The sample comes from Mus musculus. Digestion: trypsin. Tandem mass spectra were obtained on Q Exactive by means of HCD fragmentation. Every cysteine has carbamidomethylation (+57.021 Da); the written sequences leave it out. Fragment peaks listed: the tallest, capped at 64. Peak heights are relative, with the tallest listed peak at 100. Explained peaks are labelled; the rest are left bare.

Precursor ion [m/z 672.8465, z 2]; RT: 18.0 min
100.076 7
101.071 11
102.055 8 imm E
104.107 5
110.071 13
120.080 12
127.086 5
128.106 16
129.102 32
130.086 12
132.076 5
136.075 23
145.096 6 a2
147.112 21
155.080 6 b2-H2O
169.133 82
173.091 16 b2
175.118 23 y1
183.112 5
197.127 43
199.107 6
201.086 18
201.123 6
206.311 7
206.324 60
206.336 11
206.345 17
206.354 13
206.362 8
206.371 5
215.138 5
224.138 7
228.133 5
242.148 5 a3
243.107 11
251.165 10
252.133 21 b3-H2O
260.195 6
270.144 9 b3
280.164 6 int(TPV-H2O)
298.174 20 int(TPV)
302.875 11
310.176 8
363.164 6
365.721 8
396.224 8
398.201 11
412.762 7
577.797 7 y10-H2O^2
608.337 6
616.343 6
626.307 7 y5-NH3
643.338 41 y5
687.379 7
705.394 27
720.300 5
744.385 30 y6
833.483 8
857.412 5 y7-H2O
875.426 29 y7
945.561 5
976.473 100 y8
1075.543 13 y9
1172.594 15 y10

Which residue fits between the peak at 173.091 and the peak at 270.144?
They sit 97.053 apart, and that matches proline (P) (residue mass 97.053).

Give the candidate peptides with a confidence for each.
ATPVTMTPEIER
Confidence: very high
Could also be: -

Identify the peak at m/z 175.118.
The ion y1 gives the peak at m/z 175.118; it corresponds to the last residue (R), charge 1+.

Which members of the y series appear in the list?
y1, y5, y6, y7, y8, y9 and y10.